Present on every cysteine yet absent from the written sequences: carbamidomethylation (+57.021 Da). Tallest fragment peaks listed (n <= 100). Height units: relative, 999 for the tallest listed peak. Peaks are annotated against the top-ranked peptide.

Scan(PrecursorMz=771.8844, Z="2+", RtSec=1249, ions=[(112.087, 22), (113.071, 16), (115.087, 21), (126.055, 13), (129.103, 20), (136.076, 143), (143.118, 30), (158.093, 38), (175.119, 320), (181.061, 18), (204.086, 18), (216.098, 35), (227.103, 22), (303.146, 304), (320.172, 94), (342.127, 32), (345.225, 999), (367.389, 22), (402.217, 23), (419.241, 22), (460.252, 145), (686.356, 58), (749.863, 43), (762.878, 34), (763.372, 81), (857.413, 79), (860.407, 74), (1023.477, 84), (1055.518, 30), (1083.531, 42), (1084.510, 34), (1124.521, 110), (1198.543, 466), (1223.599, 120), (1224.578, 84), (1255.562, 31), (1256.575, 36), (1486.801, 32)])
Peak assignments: 175.119 y1 +R, 345.225 y3 +GI, 460.252 y4 +D, 686.356 y6 +PE, 860.407 y8 +SS, 1023.477 y9 +Y, 1124.521 y10 +T, 1223.599 y11 +V, 320.172 b2 +YR, 419.241 b3 +V, 857.413 b7, 1198.543 b10 +PED, 1255.562 b11 +G, 158.093 y1-NH3, 303.146 b2-NH3, 402.217 b3-NH3, 762.878 prec-H2O++, 763.372 prec-NH3++, 227.103 PE internal, 112.087 immonium R-NH3, 136.076 immonium Y, 1256.575 b11 isotope
Candidate: YRVTYSSPEDGIR - 99%
PTMs: none
Molecular formula: C67H103N19O23
Intensity explained: 87%
Neutral mass: 1541.754 Da
Residues the ladder does not order: Y1-R2, P8-E9

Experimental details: Source species: Mus musculus. Sample details: strain: GAN-KP gastric cancer cells; material: extracellular vesicles from conditioned medium. Digestion enzyme: trypsin. The mass spectrometer was Q Exactive.